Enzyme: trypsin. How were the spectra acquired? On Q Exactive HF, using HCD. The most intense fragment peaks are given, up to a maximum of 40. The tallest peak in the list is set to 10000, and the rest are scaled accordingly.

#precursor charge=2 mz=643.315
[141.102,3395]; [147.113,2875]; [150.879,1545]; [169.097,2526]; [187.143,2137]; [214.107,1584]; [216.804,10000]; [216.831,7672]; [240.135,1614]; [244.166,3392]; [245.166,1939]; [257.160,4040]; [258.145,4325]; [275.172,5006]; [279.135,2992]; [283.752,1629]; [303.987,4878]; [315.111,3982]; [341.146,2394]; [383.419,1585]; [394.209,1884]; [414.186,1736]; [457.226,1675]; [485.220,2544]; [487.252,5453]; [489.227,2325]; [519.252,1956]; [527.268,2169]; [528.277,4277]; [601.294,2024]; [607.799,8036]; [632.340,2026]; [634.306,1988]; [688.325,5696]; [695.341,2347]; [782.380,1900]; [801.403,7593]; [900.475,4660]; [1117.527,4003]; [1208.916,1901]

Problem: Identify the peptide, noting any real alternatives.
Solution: APGC(+57.02)VLSNPDQK
Match confidence: 99%

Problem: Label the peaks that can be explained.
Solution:
mz,ion
141.10,a2
147.11,y1
169.10,b2
257.16,y2-H2O
258.15,y2-NH3
275.17,y2
315.11,int. PGC(+57.02)
341.15,int. PDQ
485.22,b5
487.25,y4
527.27,int. PGC(+57.02)VL
601.29,y5
607.80,y11^2
634.31,precursor-H2O^2
688.33,y6
801.40,y7
900.48,y8
1117.53,y10

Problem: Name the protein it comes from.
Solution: Nuclear factor 1 (NFIC, A0AAA9TBG7), residues 123 to 134.

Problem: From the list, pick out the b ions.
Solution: b2 and b5.

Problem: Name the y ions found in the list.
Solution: y1, y2, y4, y5, y6, y7, y8, y10 and y11.